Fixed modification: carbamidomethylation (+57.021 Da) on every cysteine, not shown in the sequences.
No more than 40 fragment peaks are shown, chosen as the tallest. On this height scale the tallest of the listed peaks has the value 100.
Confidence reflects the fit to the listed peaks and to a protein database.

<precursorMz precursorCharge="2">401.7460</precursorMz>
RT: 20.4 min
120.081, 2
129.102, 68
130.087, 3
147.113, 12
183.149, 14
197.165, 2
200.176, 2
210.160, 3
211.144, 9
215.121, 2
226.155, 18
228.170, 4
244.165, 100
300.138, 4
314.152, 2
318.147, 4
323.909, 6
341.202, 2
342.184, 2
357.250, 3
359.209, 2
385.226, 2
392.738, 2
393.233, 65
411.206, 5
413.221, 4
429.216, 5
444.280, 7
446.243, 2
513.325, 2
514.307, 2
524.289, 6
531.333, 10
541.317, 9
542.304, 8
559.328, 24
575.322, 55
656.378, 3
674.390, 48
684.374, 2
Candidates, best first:
1) KVMSIPK (prob. 0.99)
PTMs: none | Chemical formula: C36H67N9O9S | Residues the ladder does not order: none
Identified fragments: 129.102 = y1-H2O | 130.087 = y1-NH3 | 147.113 = y1 | 200.176 = a2 | 210.160 = b2-H2O | 211.144 = b2-NH3 | 226.155 = y2-H2O | 228.170 = b2 | 244.165 = y2 | 300.138 = int VMS-H2O | 318.147 = int VMS | 341.202 = b3-H2O | 342.184 = b3-NH3 | 357.250 = y3 | 359.209 = b3 | 392.738 = precursor-H2O^2 | 393.233 = precursor-NH3^2 | 429.216 = b4-NH3 | 444.280 = y4 | 446.243 = b4 | 531.333 = a5 | 541.317 = b5-H2O | 542.304 = b5-NH3 | 559.328 = b5 | 575.322 = y5 | 656.378 = b6 | 674.390 = y6

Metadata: Experimental condition: run type: standard. Spectra were acquired by HCD fragmentation. Origin: chemical peptide synthesis.